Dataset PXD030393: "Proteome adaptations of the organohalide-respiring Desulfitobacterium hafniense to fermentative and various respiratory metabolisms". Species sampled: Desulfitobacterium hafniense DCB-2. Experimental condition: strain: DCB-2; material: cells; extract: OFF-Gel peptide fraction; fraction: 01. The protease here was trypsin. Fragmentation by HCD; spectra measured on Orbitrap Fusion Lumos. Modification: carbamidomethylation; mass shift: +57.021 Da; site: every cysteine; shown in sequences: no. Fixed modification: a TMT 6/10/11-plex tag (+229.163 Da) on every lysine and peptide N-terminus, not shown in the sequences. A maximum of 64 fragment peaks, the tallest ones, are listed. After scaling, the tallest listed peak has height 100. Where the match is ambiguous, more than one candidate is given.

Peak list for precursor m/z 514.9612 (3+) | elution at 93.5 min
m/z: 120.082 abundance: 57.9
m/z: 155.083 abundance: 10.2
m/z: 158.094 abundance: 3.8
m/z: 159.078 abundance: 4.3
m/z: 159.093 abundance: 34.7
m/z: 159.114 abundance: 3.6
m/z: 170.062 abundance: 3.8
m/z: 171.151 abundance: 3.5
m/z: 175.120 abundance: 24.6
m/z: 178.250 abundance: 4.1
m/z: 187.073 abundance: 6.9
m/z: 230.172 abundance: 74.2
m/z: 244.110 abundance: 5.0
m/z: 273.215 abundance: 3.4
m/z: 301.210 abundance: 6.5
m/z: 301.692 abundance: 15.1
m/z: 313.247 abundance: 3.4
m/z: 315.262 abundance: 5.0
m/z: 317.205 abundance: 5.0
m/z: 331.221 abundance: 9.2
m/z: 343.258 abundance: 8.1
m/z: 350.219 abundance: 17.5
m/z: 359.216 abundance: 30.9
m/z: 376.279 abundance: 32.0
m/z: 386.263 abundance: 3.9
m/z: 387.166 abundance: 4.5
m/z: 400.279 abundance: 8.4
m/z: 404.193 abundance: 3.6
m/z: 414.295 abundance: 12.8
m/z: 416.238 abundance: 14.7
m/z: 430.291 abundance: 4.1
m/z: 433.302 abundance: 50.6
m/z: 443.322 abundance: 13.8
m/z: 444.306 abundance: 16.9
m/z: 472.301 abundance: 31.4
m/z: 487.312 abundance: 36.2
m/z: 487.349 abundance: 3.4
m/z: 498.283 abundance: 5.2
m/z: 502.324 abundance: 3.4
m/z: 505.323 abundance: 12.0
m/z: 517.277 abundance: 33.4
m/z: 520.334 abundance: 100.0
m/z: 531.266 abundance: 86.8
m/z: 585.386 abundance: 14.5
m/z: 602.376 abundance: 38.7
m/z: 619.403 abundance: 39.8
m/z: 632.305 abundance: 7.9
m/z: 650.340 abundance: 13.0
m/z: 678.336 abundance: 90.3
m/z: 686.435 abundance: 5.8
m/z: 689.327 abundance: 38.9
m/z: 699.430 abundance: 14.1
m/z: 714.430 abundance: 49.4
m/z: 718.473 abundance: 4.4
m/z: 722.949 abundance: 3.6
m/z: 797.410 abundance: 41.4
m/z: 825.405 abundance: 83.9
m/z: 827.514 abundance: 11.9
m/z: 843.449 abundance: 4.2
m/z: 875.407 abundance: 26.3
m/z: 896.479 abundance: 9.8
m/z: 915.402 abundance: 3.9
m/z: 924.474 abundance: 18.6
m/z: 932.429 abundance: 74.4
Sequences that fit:
1. EGDFFVVSGK (prob. 0.99)
Mods: only the fixed ones | Molecular formula: C66[13C]8H113N13[15N]2O20 | Theoretical neutral mass: 1541.8495 Da | Explained intensity: 58% | Backbone bonds with an ion: 9 of 9 | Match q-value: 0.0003 | Protein match: GTPase Obg (obg, B8FUR9) | Position in protein: 360-369 | Observed mass: 1541.862 Da
Ions assigned: {"376.279": "y1", "433.302": "y2", "520.334": "y3", "619.403": "y4", "718.473": "y5", "359.216": "b1", "416.238": "b2", "531.266": "b3", "678.336": "b4", "825.405": "b5", "924.474": "b6", "502.324": "y3-18", "602.376": "y4-17", "301.692": "y4-17^2", "331.221": "a1", "650.340": "a4", "797.410": "a5", "896.479": "a6", "120.082": "imm(F)", "230.172": "intact tag"}